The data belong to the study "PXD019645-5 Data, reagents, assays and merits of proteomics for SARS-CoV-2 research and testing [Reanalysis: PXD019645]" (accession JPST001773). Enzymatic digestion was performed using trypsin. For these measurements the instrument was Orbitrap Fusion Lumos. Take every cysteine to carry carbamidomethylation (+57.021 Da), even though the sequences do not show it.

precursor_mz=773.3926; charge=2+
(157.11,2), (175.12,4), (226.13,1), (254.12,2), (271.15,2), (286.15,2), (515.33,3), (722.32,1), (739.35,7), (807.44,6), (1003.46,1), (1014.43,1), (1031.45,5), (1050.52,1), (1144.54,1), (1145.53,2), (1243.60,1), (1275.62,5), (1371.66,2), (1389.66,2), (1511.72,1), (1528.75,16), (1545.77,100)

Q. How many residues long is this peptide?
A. Residues: 12.

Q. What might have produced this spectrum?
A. RNPQQDYELVQR
How sure: 99%
Competing matches: -

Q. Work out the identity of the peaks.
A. [(175.12, "y1 +R"), (515.33, "y4 +LVQ"), (807.44, "y6 +YE"), (1050.52, "y8 +QD"), (1275.62, "y10 +PQ"), (1389.66, "y11 +N"), (271.15, "b2 +RN"), (739.35, "b6"), (1031.45, "b8 +YE"), (1144.54, "b9 +L"), (1243.60, "b10 +V"), (1371.66, "b11 +Q"), (157.11, "y1-H2O"), (286.15, "y2-NH3"), (254.12, "b2-NH3"), (722.32, "b6-NH3"), (1014.43, "b8-NH3"), (1003.46, "a8"), (1545.77, "precursor")]

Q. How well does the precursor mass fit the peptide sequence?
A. Calculated m/z: 773.3921; error: +0.7 ppm.

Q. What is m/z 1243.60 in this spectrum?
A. m/z 1243.60 represents b10, namely the first 10 residues (RNPQQDYELV), charge 1+.